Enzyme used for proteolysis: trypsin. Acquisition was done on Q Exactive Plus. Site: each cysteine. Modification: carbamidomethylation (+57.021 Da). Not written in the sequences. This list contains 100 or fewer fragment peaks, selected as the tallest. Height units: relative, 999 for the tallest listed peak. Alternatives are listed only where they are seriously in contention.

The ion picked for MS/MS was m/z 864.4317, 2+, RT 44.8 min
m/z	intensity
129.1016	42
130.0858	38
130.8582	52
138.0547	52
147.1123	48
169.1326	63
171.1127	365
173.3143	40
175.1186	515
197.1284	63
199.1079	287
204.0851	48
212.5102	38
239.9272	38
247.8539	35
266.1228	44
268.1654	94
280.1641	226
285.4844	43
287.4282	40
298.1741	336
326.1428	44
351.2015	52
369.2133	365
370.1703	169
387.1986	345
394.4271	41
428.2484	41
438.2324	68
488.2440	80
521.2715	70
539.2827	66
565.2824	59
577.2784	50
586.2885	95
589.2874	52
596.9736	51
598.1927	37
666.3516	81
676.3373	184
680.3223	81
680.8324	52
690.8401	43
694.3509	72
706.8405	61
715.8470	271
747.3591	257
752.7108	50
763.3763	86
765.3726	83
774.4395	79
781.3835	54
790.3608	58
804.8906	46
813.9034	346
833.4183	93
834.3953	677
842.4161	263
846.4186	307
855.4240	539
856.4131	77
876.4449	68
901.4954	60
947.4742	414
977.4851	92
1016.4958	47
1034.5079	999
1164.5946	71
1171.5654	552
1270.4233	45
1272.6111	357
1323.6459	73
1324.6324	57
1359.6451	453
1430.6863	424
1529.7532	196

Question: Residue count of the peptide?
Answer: 17 residues in total.

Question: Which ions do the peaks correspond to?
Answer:
175.1186,y1 +R
387.1986,y3 +PD
488.2440,y4 +T
589.2874,y5 +T
747.3591,y7 +SA
834.3953,y8 +S
947.4742,y9 +I
1034.5079,y10 +S
1171.5654,y11 +H
586.2885,y11^2
1272.6111,y12 +T
1359.6451,y13 +S
680.3223,y13^2
1430.6863,y14 +A
715.8470,y14^2
1529.7532,y15 +V
765.3726,y15^2
813.9034,y16^2 +P
199.1079,b2 +TP
298.1741,b3 +V
369.2133,b4 +A
694.3509,b7 +STH
781.3835,b8 +S
370.1703,y3-NH3
1016.4958,y10-H2O
577.2784,y11-H2O^2
706.8405,y14-H2O^2
804.8906,y16-H2O^2
280.1641,b3-H2O
351.2015,b4-H2O
438.2324,b5-H2O
539.2827,b6-H2O
676.3373,b7-H2O
763.3763,b8-H2O
876.4449,b9-H2O
1323.6459,b14-H2O
171.1127,a2
666.3516,a7
855.4240,p-H2O^2
169.1326,int. PV-CO
197.1284,int. PV
268.1654,int. PVA
326.1428,int. STH

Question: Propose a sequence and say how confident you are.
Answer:
1) TPVASTHSISSATTPDR	confident